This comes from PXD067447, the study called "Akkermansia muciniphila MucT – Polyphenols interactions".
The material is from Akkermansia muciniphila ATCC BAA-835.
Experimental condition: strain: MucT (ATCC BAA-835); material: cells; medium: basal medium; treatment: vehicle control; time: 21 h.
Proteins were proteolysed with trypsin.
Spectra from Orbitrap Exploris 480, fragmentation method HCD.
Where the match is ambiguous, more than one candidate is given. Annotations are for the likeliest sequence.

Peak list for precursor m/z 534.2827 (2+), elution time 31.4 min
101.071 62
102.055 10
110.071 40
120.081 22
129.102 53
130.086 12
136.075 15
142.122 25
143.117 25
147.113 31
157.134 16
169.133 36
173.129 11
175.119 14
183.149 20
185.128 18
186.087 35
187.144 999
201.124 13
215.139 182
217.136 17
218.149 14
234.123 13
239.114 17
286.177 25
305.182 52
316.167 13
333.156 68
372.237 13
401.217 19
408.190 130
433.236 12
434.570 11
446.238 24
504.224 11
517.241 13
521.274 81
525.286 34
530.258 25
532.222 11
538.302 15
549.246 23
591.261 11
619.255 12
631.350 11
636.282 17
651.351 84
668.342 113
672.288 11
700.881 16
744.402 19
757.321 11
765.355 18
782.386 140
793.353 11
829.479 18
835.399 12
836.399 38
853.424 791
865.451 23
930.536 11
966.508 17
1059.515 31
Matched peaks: 147.113 y1 | 218.149 y2 | 305.182 y3 | 408.190 y4 | 521.274 y5 | 668.342 y6 | 782.386 y7 | 853.424 y8 | 966.508 y9 | 215.139 b2 | 286.177 b3 | 129.102 y1-H2O | 130.086 y1-NH3 | 201.124 y2-NH3 | 765.355 y7-NH3 | 836.399 y8-NH3 | 530.258 b5-NH3 | 187.144 a2 | 157.134 int. IA-CO | 185.128 int. IA | 186.087 int. AN | 333.156 int. ANF | 446.238 int. IANF | 120.081 imm(F)
Matches:
1. TIANFLCSAK, confident
PTMs: none
Formula: C47H78N12O14S
Explained intensity: 79%
Bonds covered: 9 of 9
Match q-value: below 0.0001
Protein's organism: Akkermansia muciniphila